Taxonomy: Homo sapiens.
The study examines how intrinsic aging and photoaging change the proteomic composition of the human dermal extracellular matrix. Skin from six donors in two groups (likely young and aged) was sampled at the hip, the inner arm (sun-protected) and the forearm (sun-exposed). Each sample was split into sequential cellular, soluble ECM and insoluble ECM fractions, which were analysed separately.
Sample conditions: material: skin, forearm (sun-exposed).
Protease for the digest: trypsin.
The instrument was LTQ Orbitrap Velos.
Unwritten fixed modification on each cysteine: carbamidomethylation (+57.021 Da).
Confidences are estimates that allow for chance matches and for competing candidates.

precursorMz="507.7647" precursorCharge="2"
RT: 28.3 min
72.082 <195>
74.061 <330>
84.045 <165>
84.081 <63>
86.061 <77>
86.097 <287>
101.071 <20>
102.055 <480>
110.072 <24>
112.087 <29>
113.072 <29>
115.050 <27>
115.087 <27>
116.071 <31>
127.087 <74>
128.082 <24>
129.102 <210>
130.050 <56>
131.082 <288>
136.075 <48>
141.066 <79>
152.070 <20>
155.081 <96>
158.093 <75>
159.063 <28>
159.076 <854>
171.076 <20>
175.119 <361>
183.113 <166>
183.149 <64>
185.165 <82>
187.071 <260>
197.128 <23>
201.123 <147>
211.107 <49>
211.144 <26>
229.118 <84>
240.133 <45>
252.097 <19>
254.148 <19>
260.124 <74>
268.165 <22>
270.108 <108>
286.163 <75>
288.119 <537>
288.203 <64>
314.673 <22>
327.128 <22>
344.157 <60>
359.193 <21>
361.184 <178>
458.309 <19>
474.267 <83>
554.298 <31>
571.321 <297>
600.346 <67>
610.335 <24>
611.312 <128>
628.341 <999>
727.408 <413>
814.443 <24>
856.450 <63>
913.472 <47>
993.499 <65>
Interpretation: TGEVGPLGER
Confidence: 0.99
Molecular formula: C42H71N13O16; Calculated mass: 1013.5142 Da; Mass error: +0.7 ppm; Intensity explained: 84%; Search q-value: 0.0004; Source protein: Collagen alpha-3(V) chain (COL5A3, P25940); Residues: 925-934; Neutral mass: 1013.515 Da
Marked peaks: immonium V 72.082 | a1 74.061 | immonium E-H2O 84.045 | immonium L/I 86.097 | immonium E 102.055 | immonium R-NH3 112.087 | GP-CO internal 127.087 | a2 131.082 | b2-H2O 141.066 | GP internal 155.081 | y1-NH3 158.093 | b2 159.076 | y1 175.119 | PL-CO internal 183.149 | GE internal 187.071 | EV-CO internal 201.123 | EV-H2O internal 211.107 | PL internal 211.144 | EV internal 229.118 | VGP internal 254.148 | a3 260.124 | GPL internal 268.165 | b3-H2O 270.108 | y5++ 286.163 | b3 288.119 | y6++ 314.673 | y3-NH3 344.157 | y3 361.184 | y4 474.267 | y5-NH3 554.298 | y5 571.321 | y6-H2O 610.335 | y6-NH3 611.312 | y6 628.341 | y7 727.408 | y8 856.450 | y9 913.472